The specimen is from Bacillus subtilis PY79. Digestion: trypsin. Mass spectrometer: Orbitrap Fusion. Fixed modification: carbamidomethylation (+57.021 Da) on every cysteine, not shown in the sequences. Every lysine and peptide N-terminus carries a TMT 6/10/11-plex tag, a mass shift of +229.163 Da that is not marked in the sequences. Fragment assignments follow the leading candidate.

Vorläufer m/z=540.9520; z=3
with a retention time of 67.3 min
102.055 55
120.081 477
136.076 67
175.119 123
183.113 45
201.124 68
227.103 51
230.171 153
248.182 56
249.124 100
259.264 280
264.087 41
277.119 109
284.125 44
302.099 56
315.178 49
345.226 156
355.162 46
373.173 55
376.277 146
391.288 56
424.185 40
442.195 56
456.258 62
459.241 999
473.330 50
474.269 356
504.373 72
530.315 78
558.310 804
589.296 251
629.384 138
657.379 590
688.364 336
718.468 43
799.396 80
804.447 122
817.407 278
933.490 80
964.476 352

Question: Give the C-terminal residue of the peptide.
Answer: R, arginine.

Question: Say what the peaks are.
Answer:
175.119 y1
345.226 y3
474.269 y4
589.296 y5
688.364 y6
817.407 y7
964.476 y8
459.241 b3
558.310 b4
657.379 b5
804.447 b6
933.490 b7
456.258 y4-H2O
799.396 y7-H2O
530.315 a4
629.384 a5
249.124 int(FE-CO)
277.119 int(FE)
302.099 int(DEG)
102.055 imm(E)
120.081 imm(F)
230.171 cleaved tag

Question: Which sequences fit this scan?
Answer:
1. GGDVVFEVDEGLR	99%

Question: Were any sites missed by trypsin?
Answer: Zero.

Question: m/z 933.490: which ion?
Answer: m/z 933.490: b7, the first 7 residues (GGDVVFE), charge 1+.

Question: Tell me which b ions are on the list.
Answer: b3, b4, b5, b6 and b7.

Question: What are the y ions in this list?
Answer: y1, y3, y4, y5, y6, y7 and y8.